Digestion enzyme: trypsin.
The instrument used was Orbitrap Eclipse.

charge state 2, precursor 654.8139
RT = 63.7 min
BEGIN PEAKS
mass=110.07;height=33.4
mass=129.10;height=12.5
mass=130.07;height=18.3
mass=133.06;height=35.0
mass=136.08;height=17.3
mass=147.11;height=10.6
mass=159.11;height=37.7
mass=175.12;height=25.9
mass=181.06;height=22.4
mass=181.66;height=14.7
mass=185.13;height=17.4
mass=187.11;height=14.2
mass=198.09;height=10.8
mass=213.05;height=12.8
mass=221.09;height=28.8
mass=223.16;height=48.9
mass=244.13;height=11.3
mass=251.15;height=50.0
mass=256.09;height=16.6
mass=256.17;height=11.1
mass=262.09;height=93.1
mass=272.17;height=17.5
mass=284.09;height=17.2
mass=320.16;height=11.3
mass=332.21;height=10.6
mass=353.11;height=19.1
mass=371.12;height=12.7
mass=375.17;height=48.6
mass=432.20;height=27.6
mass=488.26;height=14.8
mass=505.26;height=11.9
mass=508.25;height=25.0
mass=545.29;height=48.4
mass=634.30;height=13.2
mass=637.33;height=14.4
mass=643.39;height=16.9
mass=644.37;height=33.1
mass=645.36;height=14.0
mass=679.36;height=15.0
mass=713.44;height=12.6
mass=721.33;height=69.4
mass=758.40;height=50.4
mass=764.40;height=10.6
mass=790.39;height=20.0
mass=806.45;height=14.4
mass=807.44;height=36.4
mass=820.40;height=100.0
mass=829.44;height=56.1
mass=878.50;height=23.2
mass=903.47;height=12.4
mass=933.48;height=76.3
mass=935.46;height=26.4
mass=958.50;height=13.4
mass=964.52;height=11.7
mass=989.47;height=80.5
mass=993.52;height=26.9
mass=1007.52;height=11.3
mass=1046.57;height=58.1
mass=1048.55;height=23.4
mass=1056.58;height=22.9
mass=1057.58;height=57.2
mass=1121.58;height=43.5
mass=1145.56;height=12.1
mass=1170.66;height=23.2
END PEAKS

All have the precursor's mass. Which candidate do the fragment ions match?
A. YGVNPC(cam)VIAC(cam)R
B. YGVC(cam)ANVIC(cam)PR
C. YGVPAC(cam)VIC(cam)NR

Answer: B
The matched b and y ions number 5 for A, 10 for B and 6 for C.

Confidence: 99%
Fragment matches: 989.47: y8, 829.44: y7, 758.40: y6, 545.29: y4, 221.09: b2, 432.20: y3, 175.12: y1, 272.17: y2, 136.08: Imm-Y, 1145.56: y10, 320.16: b3
Another precursor seems to contribute: NM(ox)LLVSEC(cam)VAR, charge 2, m/z 654.33; its peaks: 262.09: b2, 375.17: b3, 488.26: b4, 505.26: y4, 634.30: y5, 721.33: y6, 820.40: y7, 933.48: y8, 1046.57: y9